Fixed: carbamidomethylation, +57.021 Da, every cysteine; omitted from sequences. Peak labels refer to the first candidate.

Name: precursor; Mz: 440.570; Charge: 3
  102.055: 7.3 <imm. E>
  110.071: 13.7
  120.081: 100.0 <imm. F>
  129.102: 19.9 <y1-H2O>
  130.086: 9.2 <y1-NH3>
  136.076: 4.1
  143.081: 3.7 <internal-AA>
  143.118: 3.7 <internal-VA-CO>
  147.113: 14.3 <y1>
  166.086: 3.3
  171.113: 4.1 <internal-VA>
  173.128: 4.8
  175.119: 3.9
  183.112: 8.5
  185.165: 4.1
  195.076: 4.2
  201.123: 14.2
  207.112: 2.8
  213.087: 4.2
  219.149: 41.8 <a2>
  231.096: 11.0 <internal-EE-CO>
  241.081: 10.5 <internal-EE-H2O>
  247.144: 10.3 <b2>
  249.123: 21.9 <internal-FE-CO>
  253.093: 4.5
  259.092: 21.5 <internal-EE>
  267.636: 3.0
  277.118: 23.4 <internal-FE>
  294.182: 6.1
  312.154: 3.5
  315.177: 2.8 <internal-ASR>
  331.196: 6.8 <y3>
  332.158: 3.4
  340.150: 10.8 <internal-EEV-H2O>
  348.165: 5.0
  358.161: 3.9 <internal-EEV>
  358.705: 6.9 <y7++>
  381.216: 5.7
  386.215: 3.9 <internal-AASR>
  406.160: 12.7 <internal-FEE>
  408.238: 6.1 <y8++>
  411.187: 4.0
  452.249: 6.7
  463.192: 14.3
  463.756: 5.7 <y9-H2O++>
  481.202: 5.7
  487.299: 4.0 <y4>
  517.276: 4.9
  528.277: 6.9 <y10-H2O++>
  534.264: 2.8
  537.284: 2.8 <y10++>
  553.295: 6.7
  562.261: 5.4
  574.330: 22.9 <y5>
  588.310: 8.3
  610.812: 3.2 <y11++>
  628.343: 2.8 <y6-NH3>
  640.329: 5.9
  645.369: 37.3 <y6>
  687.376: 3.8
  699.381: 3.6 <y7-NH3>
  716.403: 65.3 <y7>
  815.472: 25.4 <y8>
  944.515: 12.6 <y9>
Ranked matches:
* VFEEVAASRPSK - confident, 99%
Molecular formula: C58H94N16O19
Explained intensity: 77%
Bond coverage: 10 of 11
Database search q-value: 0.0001
Observed mass: 1318.688 Da

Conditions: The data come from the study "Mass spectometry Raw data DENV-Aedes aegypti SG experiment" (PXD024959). Organisms in this study: Aedes aegypti and Dengue virus. Enzyme used for proteolysis: trypsin.